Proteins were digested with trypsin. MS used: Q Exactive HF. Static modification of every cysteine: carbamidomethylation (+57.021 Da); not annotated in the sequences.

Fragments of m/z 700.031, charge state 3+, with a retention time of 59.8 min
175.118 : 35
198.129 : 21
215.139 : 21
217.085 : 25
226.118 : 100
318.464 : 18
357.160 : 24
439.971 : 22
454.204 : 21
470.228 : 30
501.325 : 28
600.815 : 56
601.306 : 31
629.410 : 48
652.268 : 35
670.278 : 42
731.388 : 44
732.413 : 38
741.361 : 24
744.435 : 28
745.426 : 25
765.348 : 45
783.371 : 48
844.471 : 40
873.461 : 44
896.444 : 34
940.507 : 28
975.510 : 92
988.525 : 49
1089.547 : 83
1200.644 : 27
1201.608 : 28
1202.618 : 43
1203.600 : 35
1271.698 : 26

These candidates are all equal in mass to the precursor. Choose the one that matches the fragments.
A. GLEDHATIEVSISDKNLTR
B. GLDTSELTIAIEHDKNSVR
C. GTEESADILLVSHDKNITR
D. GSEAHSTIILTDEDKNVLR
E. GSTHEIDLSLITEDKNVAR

D - GSEAHSTIILTDEDKNVLR. b and y ions with a match: 1 for A, 1 for B, 1 for C, 10 for D and 1 for E.

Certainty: near certain
Marked peaks: 175.118 y1+ | 629.410 y5+ | 652.268 b7-H2O+ | 670.278 b7+ | 744.435 y6+ | 765.348 b8-H2O+ | 783.371 b8+ | 873.461 y7+ | 896.444 b9+ | 988.525 y8+ | 1089.547 y9+ | 1202.618 y10+